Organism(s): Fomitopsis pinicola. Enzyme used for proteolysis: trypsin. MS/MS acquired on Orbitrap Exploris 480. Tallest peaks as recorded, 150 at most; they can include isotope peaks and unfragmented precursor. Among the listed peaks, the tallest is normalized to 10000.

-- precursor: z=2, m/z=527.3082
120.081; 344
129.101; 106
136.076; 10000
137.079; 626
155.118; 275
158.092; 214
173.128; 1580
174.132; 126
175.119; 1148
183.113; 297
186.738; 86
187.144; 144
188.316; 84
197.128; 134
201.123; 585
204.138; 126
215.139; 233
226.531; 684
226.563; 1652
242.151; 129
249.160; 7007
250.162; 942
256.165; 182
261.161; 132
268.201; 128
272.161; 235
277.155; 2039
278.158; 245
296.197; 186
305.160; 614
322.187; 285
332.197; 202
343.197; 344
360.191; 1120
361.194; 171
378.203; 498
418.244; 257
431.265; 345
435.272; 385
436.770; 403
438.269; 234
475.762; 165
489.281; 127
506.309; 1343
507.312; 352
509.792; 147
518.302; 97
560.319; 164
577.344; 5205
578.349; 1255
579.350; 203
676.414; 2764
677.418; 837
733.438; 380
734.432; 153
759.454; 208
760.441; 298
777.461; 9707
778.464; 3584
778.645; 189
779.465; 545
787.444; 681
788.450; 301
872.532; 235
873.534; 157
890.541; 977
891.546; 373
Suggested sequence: YLTVAALFR (confidence 0.99)
Modifications: none; Explained intensity: 91%; Observed mass: 1052.602 Da; Stretches of unproven order: none
Ion assignments:
ion	m/z
y1 +R	175.119
y2 +F	322.187
y3 +L	435.272
y4 +A	506.309
y5 +A	577.344
y6 +V	676.414
y7 +T	777.461
y8 +L	890.541
b2 +YL	277.155
b3 +T	378.203
y1-NH3	158.092
y2-NH3	305.160
y3-NH3	418.244
y4-NH3	489.281
y5-NH3	560.319
y7-H2O	759.454
y7-NH3	760.441
y8-H2O	872.532
y8-H2O 2+	436.770
b3-H2O	360.191
a2	249.160
p-H2O 2+	518.302
int. TV-CO	173.128
int. TV-H2O	183.113
int. LT-CO	187.144
int. LT-H2O	197.128
int. TV	201.123
int. LT	215.139
int. VAA	242.151
int. AAL	256.165
int. LF	261.161
int. TVA	272.161
int. ALF	332.197
int. TVAA	343.197
immonium F	120.081
immonium Y	136.076
immonium Y M+1	137.079
int. TV-CO M+1	174.132
a2 M+1	250.162
b2 M+1	278.158
b3-H2O M+1	361.194
y4 M+1	507.312
y5 M+1	578.349
y5 M+2	579.350
y6 M+1	677.418
y7 M+1	778.464
y7 M+2	779.465
y8-H2O M+1	873.534
y8 M+1	891.546